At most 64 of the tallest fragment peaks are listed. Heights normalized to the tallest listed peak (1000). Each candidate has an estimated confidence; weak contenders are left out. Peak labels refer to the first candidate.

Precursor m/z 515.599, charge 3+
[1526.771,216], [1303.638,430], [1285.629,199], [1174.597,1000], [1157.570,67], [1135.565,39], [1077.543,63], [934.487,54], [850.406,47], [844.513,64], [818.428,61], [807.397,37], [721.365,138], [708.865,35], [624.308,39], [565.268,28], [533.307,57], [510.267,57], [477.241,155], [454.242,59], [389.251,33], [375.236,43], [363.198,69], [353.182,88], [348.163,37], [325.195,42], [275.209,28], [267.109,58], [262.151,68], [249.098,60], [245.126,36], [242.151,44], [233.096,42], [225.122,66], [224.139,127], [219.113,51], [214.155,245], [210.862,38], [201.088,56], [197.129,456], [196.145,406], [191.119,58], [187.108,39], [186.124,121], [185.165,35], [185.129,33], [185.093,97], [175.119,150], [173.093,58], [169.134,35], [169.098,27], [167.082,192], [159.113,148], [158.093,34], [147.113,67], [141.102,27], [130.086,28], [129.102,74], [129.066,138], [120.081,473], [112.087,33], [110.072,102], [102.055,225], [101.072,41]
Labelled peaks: 175.119 = y1+ +R; 262.151 = y2+ +S; 363.198 = y3+ +T; 477.241 = y4+ +N; 624.308 = y5+ +F; 721.365 = y6+ +P; 850.406 = y7+ +E; 1077.543 = y9+ +AR; 1174.597 = y10+ +P; 1303.638 = y11+ +E; 708.865 = y12++ +I; 242.151 = b2+ +QI; 158.093 = y1-NH3+; 245.126 = y2-NH3+; 1157.570 = y10-NH3+; 1285.629 = y11-H2O+; 224.139 = b2-H2O+; 225.122 = b2-NH3+; 353.182 = b3-H2O+; 807.397 = b7-NH3+; 101.072 = a1+; 214.155 = a2+; 141.102 = internal PA-CO; 169.098 = internal PA; 454.242 = internal EPAR; 102.055 = immonium E; 112.087 = immonium R-NH3; 120.081 = immonium F
Shortlist:
1. QIEPAREPFNTSR (almost certain, 99%)
Modifications: none
Calculated monoisotopic mass: 1543.7743 Da
Share of listed intensity explained: 56%
Observed mass: 1543.775 Da
Order not fixed by the main ion series: A5-R6

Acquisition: The specimen is from Bacillus subtilis subsp. subtilis str. 168. Experimental condition: strain: 168. Digestion: trypsin. Data were collected on Q Exactive.